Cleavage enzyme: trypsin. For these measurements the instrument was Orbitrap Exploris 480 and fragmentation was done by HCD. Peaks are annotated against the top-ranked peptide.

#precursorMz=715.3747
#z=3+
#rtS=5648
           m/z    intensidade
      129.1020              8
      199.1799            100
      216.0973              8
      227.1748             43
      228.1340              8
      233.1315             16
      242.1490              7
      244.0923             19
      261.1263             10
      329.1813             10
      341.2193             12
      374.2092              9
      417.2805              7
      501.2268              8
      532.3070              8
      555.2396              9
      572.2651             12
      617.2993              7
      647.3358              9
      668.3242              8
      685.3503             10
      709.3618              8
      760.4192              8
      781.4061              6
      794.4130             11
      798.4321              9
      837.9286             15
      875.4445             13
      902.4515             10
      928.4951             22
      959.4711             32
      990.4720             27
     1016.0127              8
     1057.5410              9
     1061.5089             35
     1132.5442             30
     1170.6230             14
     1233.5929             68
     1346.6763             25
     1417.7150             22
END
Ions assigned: y4 (417.2805), y5 (532.3070), y6 (647.3358), y7 (760.4192), y8 (875.4445), y9 (990.4720), y10 (1061.5089), y11 (1132.5442), y12 (1233.5929), y12++ (617.2993), y13 (1346.6763), y14 (1417.7150), y14++ (709.3618), y16++ (794.4130), y17++ (837.9286), y18++ (902.4515), y19++ (959.4711), y20++ (1016.0127), b2 (227.1748), b3 (341.2193), b8 (798.4321), y1-H2O (129.1020), b8-NH3 (781.4061), a2 (199.1799), internal NE-CO (216.0973), internal LN (228.1340), internal GLA (242.1490), internal NE (244.0923), internal SGLA (329.1813)
Match: ILNESGLAITAADDLDDAAKK (very high, 99%)
Molecular formula: C91H154N24O35
Intensity explained: 82%
Bond coverage: 16 of 20
Residues whose order the peaks leave open: G6-L7, A18-K21
Further peaks fit a co-eluting peptide: M[+15.9949]ILEPDVVEIEK, charge 2, m/z 715.87; its peaks: b2 (261.1263), b3 (374.2092), y8 (928.4951), y9 (1057.5410), y10 (1170.6230)